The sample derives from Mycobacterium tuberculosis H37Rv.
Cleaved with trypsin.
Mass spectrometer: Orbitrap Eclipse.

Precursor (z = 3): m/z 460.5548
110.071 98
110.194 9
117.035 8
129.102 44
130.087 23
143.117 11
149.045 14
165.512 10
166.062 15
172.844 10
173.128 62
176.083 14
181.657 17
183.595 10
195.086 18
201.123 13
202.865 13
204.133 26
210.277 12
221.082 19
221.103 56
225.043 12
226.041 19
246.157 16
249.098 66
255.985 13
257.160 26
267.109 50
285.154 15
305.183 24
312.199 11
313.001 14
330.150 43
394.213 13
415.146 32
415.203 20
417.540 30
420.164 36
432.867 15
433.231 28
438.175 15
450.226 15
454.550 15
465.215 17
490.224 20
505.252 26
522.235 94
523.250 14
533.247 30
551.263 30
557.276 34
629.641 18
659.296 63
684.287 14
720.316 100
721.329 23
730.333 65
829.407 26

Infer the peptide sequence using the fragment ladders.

A precursor at m/z 460.5548 with charge 3+ means a neutral mass of 1378.643 Da.

Beginning at water plus a proton (19.018), read the y ions from the C-terminus:
y2 204.133: +185.115 = a gap, perhaps G + K
y3 305.183: +101.050 = T
y4 465.215: +160.032 = C(+57.02)
y5 522.235: +57.020 = G
y6 659.296: +137.061 = H
y7 730.333: +71.037 = A
y8 829.407: +99.074 = V
Intact peptide (MH+) less the final y ion: 550.24 = a gap of unknown composition

b ladder (N-terminus first), start = proton (1.007):
b2 267.109: +266.102 = a gap, perhaps E + H
b? 438.175: +171.066 = a gap, perhaps G + N
b? 551.263: +113.088 = L/I

These steps get as far as [266.102][171.066]LVAHGC[+57.0215]T[185.115], leaving the gaps open. Read L as L or I.

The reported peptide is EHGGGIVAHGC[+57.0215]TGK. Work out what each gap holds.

The gap of 266.102 is EH, calculated 266.102.
The gap of 171.066 is GGG, calculated 171.064.
The gap of 185.115 is GK, calculated 185.116.
The whole peptide comes to 1378.641 Da, against 1378.643 measured.

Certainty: secure
Ions assigned:
204.133 y_2+
305.183 y_3+
465.215 y_4+
522.235 y_5+
659.296 y_6+
330.150 y_6++
730.333 y_7+
829.407 y_8+
415.203 y_8++
557.276 y_12++
417.540 y_13+++
267.109 b_2+
438.175 b_5+
551.263 b_6+
129.102 y_1-H2O+
130.087 y_1-NH3+
249.098 b_2-H2O+
420.164 b_5-H2O+
533.247 b_6-H2O+
454.550 parent-H2O+++
195.086 int. HG
285.154 int. GGGI
110.071 immonium H